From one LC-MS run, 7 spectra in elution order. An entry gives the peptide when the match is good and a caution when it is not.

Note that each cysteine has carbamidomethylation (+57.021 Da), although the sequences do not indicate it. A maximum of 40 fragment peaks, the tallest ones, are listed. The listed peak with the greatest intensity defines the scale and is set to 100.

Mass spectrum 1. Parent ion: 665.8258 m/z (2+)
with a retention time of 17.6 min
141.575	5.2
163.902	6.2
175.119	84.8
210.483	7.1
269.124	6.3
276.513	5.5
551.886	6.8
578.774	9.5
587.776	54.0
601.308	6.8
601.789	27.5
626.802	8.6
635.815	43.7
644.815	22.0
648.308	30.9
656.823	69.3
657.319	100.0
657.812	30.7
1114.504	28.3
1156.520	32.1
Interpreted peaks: no assignments
Best candidate: unknown

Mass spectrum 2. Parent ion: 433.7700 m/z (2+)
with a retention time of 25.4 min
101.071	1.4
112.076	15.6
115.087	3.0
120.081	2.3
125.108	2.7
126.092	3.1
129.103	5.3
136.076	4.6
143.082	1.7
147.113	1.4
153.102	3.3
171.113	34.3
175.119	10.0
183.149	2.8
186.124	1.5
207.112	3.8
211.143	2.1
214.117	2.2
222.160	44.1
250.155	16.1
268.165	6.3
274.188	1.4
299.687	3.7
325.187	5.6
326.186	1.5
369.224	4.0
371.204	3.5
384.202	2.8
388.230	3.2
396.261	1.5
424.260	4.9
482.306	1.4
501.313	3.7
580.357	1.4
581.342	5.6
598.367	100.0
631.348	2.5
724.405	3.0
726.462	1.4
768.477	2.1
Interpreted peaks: no assignments
Best candidate: unknown

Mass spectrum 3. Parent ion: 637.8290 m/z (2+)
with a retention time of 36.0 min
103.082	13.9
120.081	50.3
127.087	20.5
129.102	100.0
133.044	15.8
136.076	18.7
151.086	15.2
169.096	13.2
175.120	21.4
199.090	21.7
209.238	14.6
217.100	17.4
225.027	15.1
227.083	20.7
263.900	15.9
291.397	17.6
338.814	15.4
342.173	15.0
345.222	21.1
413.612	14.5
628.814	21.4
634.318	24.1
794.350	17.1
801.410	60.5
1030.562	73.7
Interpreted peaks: no assignments
Best candidate: no confident match

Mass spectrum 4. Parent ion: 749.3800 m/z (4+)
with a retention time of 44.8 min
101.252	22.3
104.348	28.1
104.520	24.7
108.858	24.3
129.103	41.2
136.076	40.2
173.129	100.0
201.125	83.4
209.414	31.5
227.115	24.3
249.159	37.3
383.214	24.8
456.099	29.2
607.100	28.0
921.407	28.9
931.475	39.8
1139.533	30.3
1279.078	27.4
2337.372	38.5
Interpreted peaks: no assignments
Best candidate: no reliable match

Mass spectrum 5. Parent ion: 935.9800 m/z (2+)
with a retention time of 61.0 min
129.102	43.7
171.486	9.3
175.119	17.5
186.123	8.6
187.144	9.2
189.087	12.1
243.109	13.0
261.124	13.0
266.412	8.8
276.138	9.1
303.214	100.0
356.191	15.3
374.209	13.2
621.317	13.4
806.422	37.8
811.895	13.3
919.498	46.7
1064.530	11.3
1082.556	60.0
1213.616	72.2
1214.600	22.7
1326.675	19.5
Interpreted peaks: no assignments
Best candidate: no peptide assigned

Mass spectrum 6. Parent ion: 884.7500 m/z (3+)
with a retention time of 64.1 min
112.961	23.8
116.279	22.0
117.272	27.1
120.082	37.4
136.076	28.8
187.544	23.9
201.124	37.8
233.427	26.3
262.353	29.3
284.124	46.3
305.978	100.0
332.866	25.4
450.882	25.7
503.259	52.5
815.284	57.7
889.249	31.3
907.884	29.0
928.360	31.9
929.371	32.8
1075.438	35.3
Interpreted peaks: no assignments
Best candidate: not identified

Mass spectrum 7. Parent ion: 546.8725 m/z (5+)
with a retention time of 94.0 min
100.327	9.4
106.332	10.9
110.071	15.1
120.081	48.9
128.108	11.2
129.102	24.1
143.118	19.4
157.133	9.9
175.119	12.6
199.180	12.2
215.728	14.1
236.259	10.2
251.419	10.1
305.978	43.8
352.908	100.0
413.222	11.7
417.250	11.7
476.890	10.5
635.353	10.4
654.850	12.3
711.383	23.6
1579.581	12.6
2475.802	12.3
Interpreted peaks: no assignments
Best candidate: no confident match

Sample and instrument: Organism of origin: Homo sapiens. Recorded for this sample: run type: fraction series; material: kidney cortex biopsy, pooled; fraction: gel slice 10. Proteolytic enzyme: trypsin. Run on Q Exactive HF.